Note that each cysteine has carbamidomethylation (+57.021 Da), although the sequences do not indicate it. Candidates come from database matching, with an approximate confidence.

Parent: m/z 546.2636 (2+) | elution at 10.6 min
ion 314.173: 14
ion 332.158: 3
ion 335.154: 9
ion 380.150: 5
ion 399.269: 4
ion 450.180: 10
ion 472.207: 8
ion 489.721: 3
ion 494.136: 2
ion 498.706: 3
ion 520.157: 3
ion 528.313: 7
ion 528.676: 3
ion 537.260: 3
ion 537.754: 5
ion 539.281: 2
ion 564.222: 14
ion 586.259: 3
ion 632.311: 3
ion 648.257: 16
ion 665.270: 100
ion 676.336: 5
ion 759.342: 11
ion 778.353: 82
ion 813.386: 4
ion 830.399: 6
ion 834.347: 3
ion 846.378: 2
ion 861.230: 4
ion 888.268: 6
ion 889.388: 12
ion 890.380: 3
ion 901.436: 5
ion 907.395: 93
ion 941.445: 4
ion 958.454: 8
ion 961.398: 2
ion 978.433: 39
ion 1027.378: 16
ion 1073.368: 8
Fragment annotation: b3 314.173, y2 335.154, y3 450.180, y8++ 489.721, b5 528.313, prec-H2O++ 537.260, prec-NH3++ 537.754, y4 564.222, y5 665.270, y6 778.353, y7-H2O 889.388, y7-NH3 890.380, y7 907.395, y8-NH3 961.398, y8 978.433
Potential peptides:
1) LAQ[+0.9840]ITNDCR	99%
Modifications: deamidation on Q3 | Elemental formula: C43H74N14O17S | Theoretical neutral mass: 1090.5077 Da | Backbone bonds with an ion: 7 of 8 | From protein: Actin-depolymerizing factor (AM587_10014269, W2IRR1) | Residues: 59-67 | Observed mass: 1090.513 Da

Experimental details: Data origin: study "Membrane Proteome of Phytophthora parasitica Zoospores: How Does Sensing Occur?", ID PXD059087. Organism(s): Phytophthora nicotianae. Recorded for this sample: material: zoospore flagella membrane fraction; time: zoospore stage; medium: V8 liquid medium, then 2% water agar for 7 days, zoospores released in water; extract: membrane-enriched (Mem-PER), SDS-PAGE gel band in-gel tryptic digest. Protease used: trypsin. The instrument used was timsTOF Pro.